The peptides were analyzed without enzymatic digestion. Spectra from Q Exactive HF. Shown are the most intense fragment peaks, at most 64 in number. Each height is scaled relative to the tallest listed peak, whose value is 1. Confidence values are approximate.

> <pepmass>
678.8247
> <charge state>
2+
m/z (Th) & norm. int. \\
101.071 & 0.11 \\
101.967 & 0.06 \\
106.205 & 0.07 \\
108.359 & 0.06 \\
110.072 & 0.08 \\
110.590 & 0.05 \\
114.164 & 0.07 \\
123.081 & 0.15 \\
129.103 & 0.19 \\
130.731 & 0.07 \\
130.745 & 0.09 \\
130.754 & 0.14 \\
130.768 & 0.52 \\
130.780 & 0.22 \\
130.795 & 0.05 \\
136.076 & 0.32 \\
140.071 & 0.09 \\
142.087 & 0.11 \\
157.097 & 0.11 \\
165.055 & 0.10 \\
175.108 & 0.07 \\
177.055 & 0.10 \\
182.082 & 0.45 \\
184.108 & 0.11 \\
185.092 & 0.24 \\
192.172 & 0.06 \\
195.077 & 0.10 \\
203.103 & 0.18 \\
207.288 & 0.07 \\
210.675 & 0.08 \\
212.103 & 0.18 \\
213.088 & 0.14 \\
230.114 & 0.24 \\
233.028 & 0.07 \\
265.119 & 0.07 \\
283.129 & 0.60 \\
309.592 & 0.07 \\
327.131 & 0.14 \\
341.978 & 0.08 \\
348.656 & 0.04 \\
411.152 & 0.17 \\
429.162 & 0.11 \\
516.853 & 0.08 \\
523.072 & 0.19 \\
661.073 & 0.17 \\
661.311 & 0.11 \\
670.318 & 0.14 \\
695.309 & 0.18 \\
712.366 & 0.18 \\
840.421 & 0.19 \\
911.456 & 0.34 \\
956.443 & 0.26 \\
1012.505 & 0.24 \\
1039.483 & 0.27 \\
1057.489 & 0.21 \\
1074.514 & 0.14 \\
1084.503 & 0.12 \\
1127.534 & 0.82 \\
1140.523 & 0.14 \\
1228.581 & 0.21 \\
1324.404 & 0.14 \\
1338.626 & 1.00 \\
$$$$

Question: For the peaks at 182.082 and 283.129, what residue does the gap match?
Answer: The observed gap, 101.047, agrees with the residue mass of threonine (T), 101.048.

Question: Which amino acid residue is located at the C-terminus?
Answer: Tyrosine (Y)

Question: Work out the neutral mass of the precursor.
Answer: With 1.00728 as the proton mass, (m/z − 1.00728) × 2 = 1355.635 Da.

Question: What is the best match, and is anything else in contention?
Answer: QTDTAQRATTTY
Conf.: confident
Other possibilities: nothing close

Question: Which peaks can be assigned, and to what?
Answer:
182.082,y1
283.129,y2
712.366,y6
840.421,y7
911.456,y8
1012.505,y9
1127.534,y10
1228.581,y11
230.114,b2
1074.514,b10
265.119,y2-H2O
212.103,b2-H2O
213.088,b2-NH3
327.131,b3-H2O
429.162,b4-NH3
956.443,b9-NH3
1057.489,b10-NH3
101.071,a1
175.108,internal TT-CO
185.092,internal TT-H2O
203.103,internal TT
136.076,imm(Y)

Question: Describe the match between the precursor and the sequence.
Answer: The computed m/z is 678.8231; the error is therefore +2.3 ppm.

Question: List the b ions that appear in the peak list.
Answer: b2 and b10.